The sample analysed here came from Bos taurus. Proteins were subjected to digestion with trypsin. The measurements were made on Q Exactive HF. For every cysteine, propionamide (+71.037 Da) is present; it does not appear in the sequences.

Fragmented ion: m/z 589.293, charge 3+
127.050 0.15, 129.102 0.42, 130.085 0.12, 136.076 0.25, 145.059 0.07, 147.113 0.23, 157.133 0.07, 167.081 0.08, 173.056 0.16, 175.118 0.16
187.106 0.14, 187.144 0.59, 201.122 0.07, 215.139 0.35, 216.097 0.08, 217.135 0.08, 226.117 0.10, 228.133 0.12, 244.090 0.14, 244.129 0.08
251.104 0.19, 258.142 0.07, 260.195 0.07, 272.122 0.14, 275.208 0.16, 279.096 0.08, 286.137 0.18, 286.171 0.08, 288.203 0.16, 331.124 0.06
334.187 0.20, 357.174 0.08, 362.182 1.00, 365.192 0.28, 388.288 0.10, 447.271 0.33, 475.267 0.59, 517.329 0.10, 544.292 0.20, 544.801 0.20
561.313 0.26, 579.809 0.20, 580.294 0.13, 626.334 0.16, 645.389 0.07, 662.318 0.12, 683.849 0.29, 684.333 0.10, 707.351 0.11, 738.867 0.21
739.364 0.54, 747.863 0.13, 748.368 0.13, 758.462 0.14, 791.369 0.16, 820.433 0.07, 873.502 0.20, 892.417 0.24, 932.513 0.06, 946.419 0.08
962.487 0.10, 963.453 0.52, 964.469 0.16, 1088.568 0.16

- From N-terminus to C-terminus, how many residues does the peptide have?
  Number of residues: 15.

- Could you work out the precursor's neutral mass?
  The expression (m/z − 1.00728) × 3 evaluates to 1764.857 Da.

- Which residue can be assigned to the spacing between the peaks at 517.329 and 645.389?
  The separation is 128.060, consistent with glutamine (Q) at residue mass 128.059.

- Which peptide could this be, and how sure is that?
  GDVQDYSQDLQEIKK (prob. 99%)

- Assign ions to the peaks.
  m/z 147.113: y1
m/z 275.208: y2
m/z 388.288: y3
m/z 517.329: y4
m/z 645.389: y5
m/z 758.462: y6
m/z 873.502: y7
m/z 544.801: y9^2
m/z 626.334: y10^2
m/z 683.849: y11^2
m/z 747.863: y12^2
m/z 173.056: b2
m/z 272.122: b3
m/z 129.102: y1-H2O
m/z 130.085: y1-NH3
m/z 738.867: y12-H2O^2
m/z 739.364: y12-NH3^2
m/z 145.059: a2
m/z 244.129: a3
m/z 331.124: int. SQD
m/z 357.174: int. QDL
m/z 136.076: Imm-Y
m/z 748.368: y12^2 13C

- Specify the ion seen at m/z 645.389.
  m/z 645.389 is y5: the last 5 residues (QEIKK), charge 1+.

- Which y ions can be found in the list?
  y1, y2, y3, y4, y5, y6, y7, y9, y10, y11 and y12.

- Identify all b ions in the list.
  b2 and b3.

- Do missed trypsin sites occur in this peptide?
  Missed after K14; count 1.